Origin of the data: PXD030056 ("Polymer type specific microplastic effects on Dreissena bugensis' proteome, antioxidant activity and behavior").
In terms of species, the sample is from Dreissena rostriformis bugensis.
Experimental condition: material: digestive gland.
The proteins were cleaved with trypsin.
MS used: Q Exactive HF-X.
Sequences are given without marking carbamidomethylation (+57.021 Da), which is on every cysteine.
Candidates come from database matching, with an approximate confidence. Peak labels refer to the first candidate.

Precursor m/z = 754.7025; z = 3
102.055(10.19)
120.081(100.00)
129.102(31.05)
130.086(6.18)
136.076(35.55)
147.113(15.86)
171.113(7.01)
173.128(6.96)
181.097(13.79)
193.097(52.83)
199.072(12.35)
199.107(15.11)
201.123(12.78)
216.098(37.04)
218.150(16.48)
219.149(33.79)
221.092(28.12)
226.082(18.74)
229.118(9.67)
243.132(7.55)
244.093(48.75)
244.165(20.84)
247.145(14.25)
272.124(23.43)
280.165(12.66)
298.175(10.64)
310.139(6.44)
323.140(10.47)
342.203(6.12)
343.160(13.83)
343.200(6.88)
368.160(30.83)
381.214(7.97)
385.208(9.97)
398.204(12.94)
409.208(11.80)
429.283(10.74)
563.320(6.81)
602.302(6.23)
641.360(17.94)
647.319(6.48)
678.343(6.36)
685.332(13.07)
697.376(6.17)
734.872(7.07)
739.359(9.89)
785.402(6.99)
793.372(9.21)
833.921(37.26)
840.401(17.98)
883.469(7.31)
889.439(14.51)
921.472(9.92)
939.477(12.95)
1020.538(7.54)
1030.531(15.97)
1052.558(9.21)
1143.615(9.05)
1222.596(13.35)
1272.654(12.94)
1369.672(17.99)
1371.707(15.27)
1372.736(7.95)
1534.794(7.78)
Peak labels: y1 = 147.113 | y2 = 218.150 | y5 = 563.320 | y6 = 678.343 | y7 = 793.372 | y8 = 921.472 | y9 = 1020.538 | y11 = 1222.596 | y12 = 1369.672 | y12++ = 685.332 | y13++ = 734.872 | y14++ = 785.402 | y15++ = 833.921 | b2 = 221.092 | b3 = 368.160 | y1-H2O = 129.102 | y1-NH3 = 130.086 | y2-NH3 = 201.123 | y16-H2O++ = 889.439 | a2 = 193.097 | internal-PT-CO = 171.113 | internal-PT-H2O = 181.097 | internal-PT = 199.107 | internal-FV-CO = 219.149 | internal-VE = 229.118 | internal-FV = 247.145 | internal-PTV-H2O = 280.165 | internal-PTV = 298.175 | internal-DVK = 343.200 | imm(E) = 102.055 | imm(F) = 120.081 | imm(Y) = 136.076
Candidate sequences:
* GYFVEPTVFSDVKDDMTIAK - near certain
Modified residues: none | Calculated mass: 2261.0926 Da | Share of listed intensity explained: 59% | Backbone bonds with an ion: 14 of 19 | Source protein: aldehyde dehydrogenase (NAD(+)) (DPMN_103504, A0A9D4HA63) | Protein positions: 398-417 | Observed mass: 2261.086 Da